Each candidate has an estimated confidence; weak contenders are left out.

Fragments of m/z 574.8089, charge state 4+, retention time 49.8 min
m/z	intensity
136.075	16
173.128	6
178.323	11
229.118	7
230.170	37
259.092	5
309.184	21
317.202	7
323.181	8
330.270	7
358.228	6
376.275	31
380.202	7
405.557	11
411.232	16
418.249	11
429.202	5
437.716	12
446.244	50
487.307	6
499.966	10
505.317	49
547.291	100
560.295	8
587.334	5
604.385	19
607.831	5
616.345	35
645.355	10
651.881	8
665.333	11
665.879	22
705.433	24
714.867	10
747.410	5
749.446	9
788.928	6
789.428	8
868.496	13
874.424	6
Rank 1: [TMT6plex]-QFS[Phospho]ANDK[TMT6plex]VYTVEK[TMT6plex]
Assignment confidence: secure, 99%
Modified residues: a TMT 6/10/11-plex tag on the N-terminus, phosphorylation on S3, a TMT 6/10/11-plex tag on K7 and a TMT 6/10/11-plex tag on K13; Calculated monoisotopic mass: 2295.2120 Da; Explained intensity: 49%; Bonds covered: 7 of 12; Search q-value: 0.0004; Protein's organism: Mus musculus
Matched peaks:
136.08	Y immonium
229.12	VE internal
230.17	cleaved tag
358.23	b1
376.28	y1
487.31	y2-H2O
505.32	y2
587.33	NDK[TMT6plex] internal
604.39	y3
616.35	b7-H3PO4(2+)
645.36	b4-H3PO4
665.33	b7(2+)
665.88	b8-H3PO4(2+)
705.43	y4
714.87	b8(2+)
747.41	b9-H3PO4(2+)
868.50	y5
874.42	b6-H3PO4

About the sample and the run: The sample comes from Mus musculus. Sample details: strain: C57BL/6J; material: quadriceps muscle; extract: TiO2 phosphopeptide enrichment (acetyl-lysine flow-through); sex: female; mixed groups: young, aged, aged + Corylin, pooled reference. Protease used: trypsin. Which instrument? Orbitrap Fusion Lumos.